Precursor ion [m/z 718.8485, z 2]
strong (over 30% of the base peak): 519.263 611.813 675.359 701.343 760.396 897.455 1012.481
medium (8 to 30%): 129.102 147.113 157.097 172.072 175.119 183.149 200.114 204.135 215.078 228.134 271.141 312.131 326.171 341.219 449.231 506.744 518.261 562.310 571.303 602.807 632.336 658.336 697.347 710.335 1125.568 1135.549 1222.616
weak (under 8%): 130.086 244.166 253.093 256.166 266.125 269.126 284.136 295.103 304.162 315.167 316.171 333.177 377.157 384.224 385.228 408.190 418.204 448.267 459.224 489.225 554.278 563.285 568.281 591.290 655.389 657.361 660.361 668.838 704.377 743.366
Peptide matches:
* (+43.01)-GNPLDHQITNER - confident, 99%
Theoretical neutral mass: 1435.6804 Da
Matched intensity: 50%
Measured neutral mass: 1435.682 Da
Fragment matches: 175.119 [y1], 215.078 [b2], 253.093 [int. DH], 266.125 [int. HQ], 284.136 [a3], 295.103 [b3-NH3], 304.162 [y2], 312.131 [b3], 326.171 [int. PLD], 408.190 [b4-NH3], 418.204 [y3], 449.231 [y7²⁺], 506.744 [y8²⁺], 554.278 [y9-H2O²⁺], 563.285 [y9²⁺], 591.290 [int. PLDHQ], 602.807 [y10-H2O²⁺], 611.813 [y10²⁺], 632.336 [y5], 668.838 [y11²⁺], 704.377 [int. PLDHQI], 710.335 [precursor-NH3²⁺], 743.366 [y6-NH3], 760.396 [y6], 897.455 [y7], 1012.481 [y8], 1125.568 [y9], 1222.616 [y10]

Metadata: Source organism: Homo sapiens. Sample conditions: clinical group: histologically normal; time: adult; material: CD4+ T cells; extract: basic reversed-phase peptide fractionation; method: basic reversed-phase fractionation, LTQ Orbitrap Elite; fraction: 21. The experiment used HCD for fragmentation.